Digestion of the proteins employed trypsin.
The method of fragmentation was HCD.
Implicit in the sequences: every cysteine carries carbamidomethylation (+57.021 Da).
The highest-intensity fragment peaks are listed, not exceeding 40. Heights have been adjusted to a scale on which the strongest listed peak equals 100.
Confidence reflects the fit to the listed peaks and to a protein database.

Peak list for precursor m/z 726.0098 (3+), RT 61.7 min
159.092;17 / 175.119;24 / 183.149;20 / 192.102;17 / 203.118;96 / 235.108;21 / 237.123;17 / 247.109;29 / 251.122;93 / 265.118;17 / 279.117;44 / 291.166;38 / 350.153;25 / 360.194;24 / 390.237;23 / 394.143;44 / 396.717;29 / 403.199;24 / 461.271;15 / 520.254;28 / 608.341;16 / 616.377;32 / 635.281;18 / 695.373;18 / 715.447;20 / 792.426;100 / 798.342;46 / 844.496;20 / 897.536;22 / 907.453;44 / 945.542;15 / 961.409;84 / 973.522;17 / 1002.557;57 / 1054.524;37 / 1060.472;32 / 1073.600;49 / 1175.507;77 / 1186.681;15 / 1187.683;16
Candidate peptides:
  FMAASSQDGNLFDPSFAVSGK	99%
PTMs: none; Theoretical neutral mass: 2174.9943 Da; Precursor error: +6.1 ppm; Intensity explained: 37%; Bond coverage: 10 of 20; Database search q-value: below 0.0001; Order taken from the database: F1-M2, A4-L11, S19-K21
Labelled peaks: a2 at 251.12 | b2 at 279.12 | y3 at 291.17 | b3 at 350.15 | y4 at 390.24 | y8 2+ at 396.72 | int. PSFA at 403.20 | y5 at 461.27 | y6 at 608.34 | y7 at 695.37 | y8 at 792.43 | y9 at 907.45 | y10 at 1054.52